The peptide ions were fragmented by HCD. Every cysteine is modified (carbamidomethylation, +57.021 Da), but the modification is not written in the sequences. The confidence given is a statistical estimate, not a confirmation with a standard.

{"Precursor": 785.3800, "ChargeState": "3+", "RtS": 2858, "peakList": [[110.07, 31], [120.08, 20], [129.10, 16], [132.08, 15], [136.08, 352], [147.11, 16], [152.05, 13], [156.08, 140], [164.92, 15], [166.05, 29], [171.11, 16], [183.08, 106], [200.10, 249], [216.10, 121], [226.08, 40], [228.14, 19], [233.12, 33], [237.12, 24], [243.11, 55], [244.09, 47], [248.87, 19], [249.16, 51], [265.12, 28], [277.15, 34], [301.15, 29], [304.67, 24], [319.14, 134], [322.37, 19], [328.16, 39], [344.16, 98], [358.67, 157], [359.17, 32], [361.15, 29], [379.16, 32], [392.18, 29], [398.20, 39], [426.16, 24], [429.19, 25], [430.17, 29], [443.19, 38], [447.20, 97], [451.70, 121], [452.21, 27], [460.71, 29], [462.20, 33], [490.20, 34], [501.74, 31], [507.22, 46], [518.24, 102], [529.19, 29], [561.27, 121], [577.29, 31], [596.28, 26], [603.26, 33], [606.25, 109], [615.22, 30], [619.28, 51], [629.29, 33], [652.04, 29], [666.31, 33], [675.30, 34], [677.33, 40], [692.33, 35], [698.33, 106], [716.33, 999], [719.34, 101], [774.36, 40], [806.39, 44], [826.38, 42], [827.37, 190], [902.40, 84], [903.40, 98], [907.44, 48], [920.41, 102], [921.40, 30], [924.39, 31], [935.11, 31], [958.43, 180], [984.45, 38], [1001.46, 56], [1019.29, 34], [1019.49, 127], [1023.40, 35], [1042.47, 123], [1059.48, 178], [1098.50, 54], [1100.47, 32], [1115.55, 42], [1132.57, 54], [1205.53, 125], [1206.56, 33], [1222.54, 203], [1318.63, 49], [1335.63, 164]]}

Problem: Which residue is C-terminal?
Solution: H, that is, histidine.

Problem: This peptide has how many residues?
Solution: 20 residues long.

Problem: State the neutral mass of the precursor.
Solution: 2353.118 Da. Working: subtract the proton mass 1.00728 from the m/z, then multiply by 3.

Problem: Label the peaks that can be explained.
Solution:
y1+ 156.08
y2+ 319.14
y3+ 447.20
y4+ 518.24
y5+ 619.28
y6+ 716.33
y6++ 358.67
y8+ 958.43
y9+ 1059.48
y10+ 1222.54
y11+ 1335.63
b2+ 200.10
b3+ 328.16
b4+ 443.19
b5+ 606.25
b6+ 719.34
b8+ 920.41
b9+ 1019.49
b10+ 1132.57
y3-H2O+ 429.19
y3-NH3+ 430.17
y6-H2O+ 698.33
y7-H2O+ 826.38
y7-NH3+ 827.37
y9-NH3+ 1042.47
y10-NH3+ 1205.53
y10-NH3++ 603.26
b2-NH3+ 183.08
b4-NH3+ 426.16
b8-H2O+ 902.40
b9-H2O+ 1001.46
internal TN 216.10
internal LN 228.14
internal YT-CO 237.12
internal NQ 243.11
internal QD 244.09
internal YL-CO 249.16
internal YT 265.12
internal YL 277.15
internal NSV 301.15
internal TNQ 344.16
internal YTN-H2O 361.15
internal YTN 379.16
internal QPTA 398.20
internal YTNQ 507.22
internal PTAQY 561.27
immonium H 110.07
immonium Y 136.08

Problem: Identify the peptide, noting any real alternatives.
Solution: AQQDYLNSVIYTNQPTAQYH [fairly confident, 90%]

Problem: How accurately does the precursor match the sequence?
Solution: Calculated m/z: 785.3731; error: +8.8 ppm.

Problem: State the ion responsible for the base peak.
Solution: m/z 716.33 is identified as y6+, representing the last 6 residues (PTAQYH), charge 1+.

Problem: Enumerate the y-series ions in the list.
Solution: y1, y2, y3, y4, y5, y6, y8, y9, y10 and y11.